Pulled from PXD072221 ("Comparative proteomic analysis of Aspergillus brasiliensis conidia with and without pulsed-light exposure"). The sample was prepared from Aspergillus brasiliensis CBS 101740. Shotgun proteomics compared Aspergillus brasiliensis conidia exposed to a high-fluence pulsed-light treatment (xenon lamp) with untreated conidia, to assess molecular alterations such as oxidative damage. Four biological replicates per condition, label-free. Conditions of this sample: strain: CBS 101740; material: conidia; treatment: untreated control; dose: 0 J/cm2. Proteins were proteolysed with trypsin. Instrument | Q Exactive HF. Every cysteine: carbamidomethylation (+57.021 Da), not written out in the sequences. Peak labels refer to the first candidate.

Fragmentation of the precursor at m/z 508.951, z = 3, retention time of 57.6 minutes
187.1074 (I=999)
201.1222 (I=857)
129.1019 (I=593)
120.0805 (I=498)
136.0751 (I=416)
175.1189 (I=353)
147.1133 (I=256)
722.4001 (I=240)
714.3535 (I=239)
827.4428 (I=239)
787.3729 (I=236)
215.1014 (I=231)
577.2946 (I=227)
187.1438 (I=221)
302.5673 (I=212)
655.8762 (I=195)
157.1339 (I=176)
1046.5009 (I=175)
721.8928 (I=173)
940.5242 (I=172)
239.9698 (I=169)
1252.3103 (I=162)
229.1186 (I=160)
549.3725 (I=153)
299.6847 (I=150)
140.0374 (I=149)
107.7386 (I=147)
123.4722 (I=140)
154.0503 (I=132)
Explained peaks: 147.1133 y1 +K; 577.2946 y6; 714.3535 y7 +H; 827.4428 y8 +L; 940.5242 y9 +L; 655.8762 y13²⁺; 215.1014 b2 +DV; 129.1019 y1-H2O; 187.1074 a2
Putative peptide: DVGSLLLLHTASGNK (prob. 0.90)
Modified residues: none
Elemental formula: C66H113N19O22
Calculated monoisotopic mass: 1523.8308 Da
Matched intensity: 39%
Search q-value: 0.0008
Source protein: Coatomer subunit beta' (ASPBRDRAFT_51863, A0A1L9UWZ5)
Taxon: Aspergillus brasiliensis
Observed mass: 1523.831 Da